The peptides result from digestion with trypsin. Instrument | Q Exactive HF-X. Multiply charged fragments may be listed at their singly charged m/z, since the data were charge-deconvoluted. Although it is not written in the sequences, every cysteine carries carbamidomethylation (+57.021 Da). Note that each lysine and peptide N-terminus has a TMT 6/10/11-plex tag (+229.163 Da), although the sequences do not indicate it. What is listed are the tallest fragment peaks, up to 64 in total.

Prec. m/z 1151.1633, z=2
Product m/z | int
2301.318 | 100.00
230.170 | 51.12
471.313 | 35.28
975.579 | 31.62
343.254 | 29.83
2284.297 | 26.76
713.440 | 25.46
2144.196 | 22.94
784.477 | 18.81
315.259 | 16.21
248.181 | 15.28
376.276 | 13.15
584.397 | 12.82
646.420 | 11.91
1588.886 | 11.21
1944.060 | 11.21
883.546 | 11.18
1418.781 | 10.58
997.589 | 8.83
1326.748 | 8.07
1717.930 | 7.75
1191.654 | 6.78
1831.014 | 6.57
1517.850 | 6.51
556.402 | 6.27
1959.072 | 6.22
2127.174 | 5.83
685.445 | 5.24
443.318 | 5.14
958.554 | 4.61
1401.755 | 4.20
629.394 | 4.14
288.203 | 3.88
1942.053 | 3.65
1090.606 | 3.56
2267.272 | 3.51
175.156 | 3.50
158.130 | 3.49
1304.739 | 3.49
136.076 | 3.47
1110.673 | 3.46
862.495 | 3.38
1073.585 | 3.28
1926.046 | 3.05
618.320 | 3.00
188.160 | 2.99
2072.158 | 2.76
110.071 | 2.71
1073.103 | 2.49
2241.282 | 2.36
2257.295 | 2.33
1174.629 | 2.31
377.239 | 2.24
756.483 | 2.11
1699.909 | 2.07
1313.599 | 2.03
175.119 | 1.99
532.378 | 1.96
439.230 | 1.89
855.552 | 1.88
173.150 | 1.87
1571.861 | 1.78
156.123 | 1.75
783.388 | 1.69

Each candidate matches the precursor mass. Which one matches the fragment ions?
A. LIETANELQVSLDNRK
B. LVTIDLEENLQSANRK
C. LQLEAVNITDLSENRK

C; LQLEAVNITDLSENRK. The matched b and y ions number 6 for A, 6 for B and 24 for C.

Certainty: 0.99
Marked peaks: intact tag (230.170); a1 (315.259); b1 (343.254); y1 (376.276); a2 (443.318); b2 (471.313); y2 (532.378); a3 (556.402); b3 (584.397); y3-17 (629.394); y3 (646.420); a4 (685.445); b4 (713.440); a5 (756.483); b5 (784.477); a6 (855.552); y5 (862.495); b6 (883.546); y6-17 (958.554); y6 (975.579); b7 (997.589); y7-17 (1073.585); y7 (1090.606); b8 (1110.673); y8-17 (1174.629); y8 (1191.654); y9 (1304.739); b10 (1326.748); y10-17 (1401.755); y10 (1418.781); y11 (1517.850); y12-17 (1571.861); y12 (1588.886); y13-18 (1699.909); y13 (1717.930); y14 (1831.014); b15 (1926.046); y15-17 (1942.053); y15 (1959.072); parent (2301.318)